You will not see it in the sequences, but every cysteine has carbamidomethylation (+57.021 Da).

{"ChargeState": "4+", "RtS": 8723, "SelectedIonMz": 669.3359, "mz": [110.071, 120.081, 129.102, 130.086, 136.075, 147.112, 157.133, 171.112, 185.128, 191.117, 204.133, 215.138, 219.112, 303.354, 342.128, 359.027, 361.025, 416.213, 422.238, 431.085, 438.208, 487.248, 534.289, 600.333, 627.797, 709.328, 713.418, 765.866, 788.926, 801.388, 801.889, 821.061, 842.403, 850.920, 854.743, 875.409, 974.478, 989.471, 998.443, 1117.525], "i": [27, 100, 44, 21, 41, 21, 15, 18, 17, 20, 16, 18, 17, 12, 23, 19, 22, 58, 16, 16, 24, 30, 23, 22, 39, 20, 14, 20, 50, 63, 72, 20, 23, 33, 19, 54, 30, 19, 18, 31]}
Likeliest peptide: YKELPEDVVALYHQFYEQFQK
ID confidence: 99%
Other candidates: nothing close
Chemical formula: C127H180N28O36 | Mass error: +1.1 ppm | Explained intensity: 68% | Precursor neutral mass: 2673.314 Da
Explained peaks: 147.112 is y1 | 422.238 is y3 | 842.403 is y6 | 989.471 is y7 | 1117.525 is y8 | 627.797 is y9^2 | 709.328 is y10^2 | 765.866 is y11^2 | 801.388 is y12^2 | 850.920 is y13^2 | 534.289 is b4 | 875.409 is b7 | 438.208 is b7^2 | 974.478 is b8 | 129.102 is y1-H2O | 130.086 is y1-NH3 | 157.133 is int. AL-CO | 171.112 is int. VA | 185.128 is int. AL | 342.128 is int. PED | 110.071 is imm(H) | 120.081 is imm(F) | 136.075 is imm(Y) | 801.889 is y12^2 iso1

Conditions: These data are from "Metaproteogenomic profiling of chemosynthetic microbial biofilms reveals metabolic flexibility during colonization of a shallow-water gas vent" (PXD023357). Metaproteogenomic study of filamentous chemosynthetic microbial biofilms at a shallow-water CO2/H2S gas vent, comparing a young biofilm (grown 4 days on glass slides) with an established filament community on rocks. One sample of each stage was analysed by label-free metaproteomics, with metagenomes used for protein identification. Recorded for this sample: organism: microbial mat metagenome (Epsilon- and Gammaproteobacteria); material: filamentous microbial biofilm; setting: shallow-water marine gas vent, about 3 m depth; extract: total protein, Laemmli buffer and urea, in-gel trypsin digest; method: label-free nanoLC-MS/MS, C18, Q Exactive HF, data-dependent acquisition. Proteins were proteolysed with trypsin.